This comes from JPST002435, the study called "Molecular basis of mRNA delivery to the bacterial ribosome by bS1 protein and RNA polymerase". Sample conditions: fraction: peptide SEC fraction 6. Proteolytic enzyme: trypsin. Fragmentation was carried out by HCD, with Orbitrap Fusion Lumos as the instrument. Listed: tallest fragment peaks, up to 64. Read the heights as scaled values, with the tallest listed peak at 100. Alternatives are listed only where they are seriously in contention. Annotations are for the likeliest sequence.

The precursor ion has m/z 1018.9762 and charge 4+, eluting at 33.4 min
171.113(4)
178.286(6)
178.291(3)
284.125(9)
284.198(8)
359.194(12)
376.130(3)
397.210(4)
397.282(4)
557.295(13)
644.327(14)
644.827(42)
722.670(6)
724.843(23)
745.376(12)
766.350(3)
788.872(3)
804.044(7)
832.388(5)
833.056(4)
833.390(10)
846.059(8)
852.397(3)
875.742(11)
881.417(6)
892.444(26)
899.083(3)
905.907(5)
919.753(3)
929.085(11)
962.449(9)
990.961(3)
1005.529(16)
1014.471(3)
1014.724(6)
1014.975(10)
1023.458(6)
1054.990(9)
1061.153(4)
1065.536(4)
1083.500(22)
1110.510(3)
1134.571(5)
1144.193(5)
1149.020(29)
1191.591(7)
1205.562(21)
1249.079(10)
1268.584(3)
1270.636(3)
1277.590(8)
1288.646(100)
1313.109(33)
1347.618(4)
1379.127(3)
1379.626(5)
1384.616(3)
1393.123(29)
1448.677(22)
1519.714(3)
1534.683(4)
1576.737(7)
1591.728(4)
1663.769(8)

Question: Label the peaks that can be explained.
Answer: 1288.646 (y_12) | 644.827 (y_12(2+)) | 1313.109 (b_27(2+)) | 1393.123 (b_28(2+)) | 1149.020 (b_23(2+)) | 892.444 (y_8) | 724.843 (y_13(2+)) | 1448.677 (y_13) | 1083.500 (b_22(2+)) | 1205.562 (b_24(2+)) | 1005.529 (y_9) | 644.327 (y_6) | 557.295 (y_5) | 359.194 (y_3) | 745.376 (y_7) | 875.742 (b_27(3+)) | 929.085 (b_28(3+)) | 1249.079 (b_25(2+)) | 1014.975 (precursor-17(4+) iso1) | 833.390 (b_25(3+) iso1) | 284.125 (internal PGE) | 1054.990 (b_21(2+)) | 962.449 (b_19(2+)) | 284.198 (b_3) | 1663.769 (y_16) | 1277.590 (b_26(2+)) | 1191.591 (y_11) | 804.044 (b_24(3+)) | 1576.737 (y_15) | 1023.458 (b_31(3+)) | 722.670 (b_22(3+)) | 1014.724 (precursor-17(4+)) | 832.388 (y_16(2+)) | 905.907 (b_18(2+)) | 1134.571 (y_10) | 397.210 (internal PGEI) | 833.056 (b_25(3+)) | 1534.683 (b_31(2+)) | 171.113 (b_2) | 397.282 (b_4) | 1061.153 (b_32(3+)) | 1065.536 (b_12) | 766.350 (b_23(3+)) | 1519.714 (y_14) | 1014.471 (precursor-18(4+)) | 788.872 (y_15(2+)) | 1270.636 (y_12-18) | 990.961 (b_20(2+)) | 1268.584 (b_26-18(2+)) | 1384.616 (b_28-17(2+)) | 376.130 (internal SGAC[Carbamidomethyl])

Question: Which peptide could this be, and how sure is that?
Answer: {"VALLSGGGSGHEPMHC[Carbamidomethyl]GYIGQGMLSGAC[Carbamidomethyl]PGEIFTSPTPDK": "near certain, 99%"}

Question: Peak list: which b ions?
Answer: b2, b3, b4, b12, b18, b19, b20, b21, b22, b23, b24, b25, b26, b27, b28, b31 and b32.

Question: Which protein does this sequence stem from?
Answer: PEP-dependent dihydroxyacetone kinase, dihydroxyacetone-binding subunit DhaK (dhaK, P76015), residues 46 to 85.